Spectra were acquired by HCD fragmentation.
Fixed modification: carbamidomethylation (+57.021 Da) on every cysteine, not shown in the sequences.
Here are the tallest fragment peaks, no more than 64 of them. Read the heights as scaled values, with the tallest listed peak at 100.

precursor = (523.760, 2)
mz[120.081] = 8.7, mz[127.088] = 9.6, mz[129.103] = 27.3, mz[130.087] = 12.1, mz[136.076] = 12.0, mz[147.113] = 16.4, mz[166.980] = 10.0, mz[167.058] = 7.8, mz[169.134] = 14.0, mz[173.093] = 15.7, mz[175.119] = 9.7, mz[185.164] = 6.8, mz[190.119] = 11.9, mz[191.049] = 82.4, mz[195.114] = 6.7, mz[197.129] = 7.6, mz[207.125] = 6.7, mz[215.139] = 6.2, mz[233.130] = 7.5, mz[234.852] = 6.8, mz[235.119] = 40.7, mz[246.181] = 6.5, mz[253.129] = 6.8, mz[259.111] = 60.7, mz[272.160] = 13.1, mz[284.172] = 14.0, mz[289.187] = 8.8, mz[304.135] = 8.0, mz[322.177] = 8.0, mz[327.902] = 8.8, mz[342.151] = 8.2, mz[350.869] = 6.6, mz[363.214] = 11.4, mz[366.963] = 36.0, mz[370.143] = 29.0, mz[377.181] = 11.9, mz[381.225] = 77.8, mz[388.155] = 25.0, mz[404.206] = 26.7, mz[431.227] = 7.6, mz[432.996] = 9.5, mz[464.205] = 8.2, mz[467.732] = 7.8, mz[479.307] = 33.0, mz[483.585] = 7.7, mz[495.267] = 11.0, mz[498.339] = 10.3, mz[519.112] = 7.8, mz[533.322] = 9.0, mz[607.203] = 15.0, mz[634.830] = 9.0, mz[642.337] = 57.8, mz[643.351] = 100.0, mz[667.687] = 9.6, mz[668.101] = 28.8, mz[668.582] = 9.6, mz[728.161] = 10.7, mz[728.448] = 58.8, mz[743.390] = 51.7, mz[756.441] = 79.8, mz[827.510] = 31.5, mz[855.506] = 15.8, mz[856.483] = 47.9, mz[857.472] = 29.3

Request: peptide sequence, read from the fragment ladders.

Taking the precursor at m/z 523.760 with its charge of 2+, we get a neutral mass of 1045.505 Da.

y series | from C-terminus | start H2O + H+ (19.018):
y1 147.113: +128.095 = K
y2 284.172: +137.059 = H
y3 381.225: +97.053 = P
y4 495.267: +114.042 = N
y5 642.337: +147.070 = F
y6 743.390: +101.053 = T
From the last y ion to the intact peptide (MH+): 303.12 = perhaps M(+15.99) + R (order unknown)

b ladder, starting at 1.007 for a proton, read from the N-terminus:
b1 191.049: +190.042 = M(+15.99) with the terminal +43.01
b2 304.135: +113.086 = L/I

The spectrum matches (carb)-M(ox)LTFNPHK, whose calculated mass is 1045.502 Da. The ladders do not distinguish L from I.

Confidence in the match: 99%
What each peak is: b1 191.05 | y3 381.23 | y5 642.34 | y6 743.39 | y1-H2O 129.10 | y1 147.11 | y2 284.17 | y1-NH3 130.09 | a3 377.18 | y3-H2O 363.21 | y4 495.27 | Imm-F 120.08 | b2 304.14